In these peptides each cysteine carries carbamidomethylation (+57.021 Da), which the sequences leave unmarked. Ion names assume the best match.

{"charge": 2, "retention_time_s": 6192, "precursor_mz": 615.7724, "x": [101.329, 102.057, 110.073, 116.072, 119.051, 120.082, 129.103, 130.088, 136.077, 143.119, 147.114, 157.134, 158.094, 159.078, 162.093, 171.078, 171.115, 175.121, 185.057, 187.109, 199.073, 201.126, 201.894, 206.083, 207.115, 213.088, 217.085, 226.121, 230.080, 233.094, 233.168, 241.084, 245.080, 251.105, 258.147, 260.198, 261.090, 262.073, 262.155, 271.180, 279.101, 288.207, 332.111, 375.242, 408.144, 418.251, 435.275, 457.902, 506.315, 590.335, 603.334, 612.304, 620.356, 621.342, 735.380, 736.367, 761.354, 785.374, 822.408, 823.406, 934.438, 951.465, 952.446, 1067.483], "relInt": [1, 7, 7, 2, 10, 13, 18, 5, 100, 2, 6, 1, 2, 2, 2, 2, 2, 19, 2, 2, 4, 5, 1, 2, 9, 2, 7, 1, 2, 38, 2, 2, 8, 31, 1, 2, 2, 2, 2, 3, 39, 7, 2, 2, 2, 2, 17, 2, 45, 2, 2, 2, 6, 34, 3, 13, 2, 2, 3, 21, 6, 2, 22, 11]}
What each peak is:
175.121	y1
288.207	y2
435.275	y3
506.315	y4
621.342	y5
736.367	y6
823.406	y7
952.446	y8
1067.483	y9
279.101	b2
408.144	b3
158.094	y1-NH3
271.180	y2-NH3
418.251	y3-NH3
934.438	y8-H2O
261.090	b2-H2O
251.105	a2
199.073	int. ES-H2O
217.085	int. ES
245.080	int. DE
332.111	int. DES
102.057	E immonium
120.082	F immonium
136.077	Y immonium
Best hit: YDESDN(deam)AFIR
Confidence: 99%
Modifications: deamidation on N6
Formula: C53H75N13O21
Mass error: +8.3 ppm
Explained intensity: 72%
Bonds covered: 9 of 9
Species: Homo sapiens
Neutral mass: 1229.530 Da
Residues the ladder does not order: none

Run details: Source organism: Homo sapiens. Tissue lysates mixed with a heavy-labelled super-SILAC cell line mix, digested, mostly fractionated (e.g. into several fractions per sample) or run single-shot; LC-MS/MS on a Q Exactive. Sample details: material: cell line. Enzyme used for proteolysis: trypsin. MS2 fragmentation method: HCD.